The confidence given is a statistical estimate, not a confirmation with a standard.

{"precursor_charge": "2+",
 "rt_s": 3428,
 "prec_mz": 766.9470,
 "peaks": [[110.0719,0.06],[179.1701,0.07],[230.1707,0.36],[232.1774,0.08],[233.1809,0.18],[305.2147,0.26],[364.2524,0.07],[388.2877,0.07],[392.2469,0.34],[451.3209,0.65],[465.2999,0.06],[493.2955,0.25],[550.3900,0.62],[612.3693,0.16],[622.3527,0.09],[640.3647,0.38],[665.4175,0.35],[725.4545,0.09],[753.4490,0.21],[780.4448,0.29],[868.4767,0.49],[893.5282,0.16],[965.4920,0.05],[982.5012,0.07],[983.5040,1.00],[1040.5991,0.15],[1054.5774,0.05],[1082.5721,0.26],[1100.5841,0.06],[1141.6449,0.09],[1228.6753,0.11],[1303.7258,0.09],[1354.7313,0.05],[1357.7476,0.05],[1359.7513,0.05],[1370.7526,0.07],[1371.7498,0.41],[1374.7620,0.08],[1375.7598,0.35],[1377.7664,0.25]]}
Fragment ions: 305.21 is whole tag; 364.25 is a1; 392.25 is b1; 451.32 is y1; 465.30 is a2; 493.30 is b2; 550.39 is y2; 612.37 is a3; 622.35 is b3-H2O; 640.36 is b3; 665.42 is y3; 725.45 is a4; 753.45 is b4; 780.44 is y4; 868.48 is b5; 893.53 is y5; 965.49 is b6-H2O; 983.50 is b6; 1040.60 is y6; 1054.58 is a7; 1082.57 is b7; 1141.64 is y7
Proposed sequence: (tmtpro)-STFLDDVK(tmtpro)
How sure: 0.99
Modified residues: a TMTpro tag on the N-terminus and a TMTpro tag on K8; Molecular formula: C57[13C]14H115N11[15N]4O21; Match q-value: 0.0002

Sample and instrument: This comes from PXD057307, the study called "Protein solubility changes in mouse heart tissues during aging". In terms of species, the sample is from Mus musculus. Recorded for this sample: material: heart tissue; fraction: 40. Protein digestion was performed with trypsin. MS/MS on Q Exactive HF, fragmentation by HCD.